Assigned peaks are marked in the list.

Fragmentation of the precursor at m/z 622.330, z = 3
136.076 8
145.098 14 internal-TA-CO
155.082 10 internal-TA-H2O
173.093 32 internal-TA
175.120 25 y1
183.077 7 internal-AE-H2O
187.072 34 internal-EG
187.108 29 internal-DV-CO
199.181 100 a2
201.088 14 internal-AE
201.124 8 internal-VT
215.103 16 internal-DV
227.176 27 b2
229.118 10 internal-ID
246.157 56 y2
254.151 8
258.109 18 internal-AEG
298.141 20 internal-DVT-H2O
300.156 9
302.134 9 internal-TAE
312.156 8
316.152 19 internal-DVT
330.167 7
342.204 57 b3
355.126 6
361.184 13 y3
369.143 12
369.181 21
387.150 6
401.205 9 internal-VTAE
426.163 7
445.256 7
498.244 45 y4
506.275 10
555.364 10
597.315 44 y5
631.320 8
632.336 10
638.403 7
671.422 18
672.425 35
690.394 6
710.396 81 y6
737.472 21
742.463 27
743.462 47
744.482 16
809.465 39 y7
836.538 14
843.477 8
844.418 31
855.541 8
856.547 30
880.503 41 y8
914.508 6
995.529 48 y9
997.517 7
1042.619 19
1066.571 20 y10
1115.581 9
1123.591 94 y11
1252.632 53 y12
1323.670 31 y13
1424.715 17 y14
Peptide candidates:
  IIDVTAEGADAVLVHDAR | 0.99
Modifications: none
Molecular formula: C80H133N23O28
Calculated mass: 1863.9690 Da
Intensity explained: 70%
Bond coverage: 16 of 17
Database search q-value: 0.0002
Taxon: Streptomyces rimosus
Measured neutral mass: 1863.968 Da
Stretches of unproven order: none

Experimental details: The biological material was derived from Streptomyces rimosus subsp. rimosus. The sample: material: cells. Proteolysis: trypsin. Instrument used: Q Exactive HF. Fragments with a clear isotope pattern were recalculated as singly charged ions.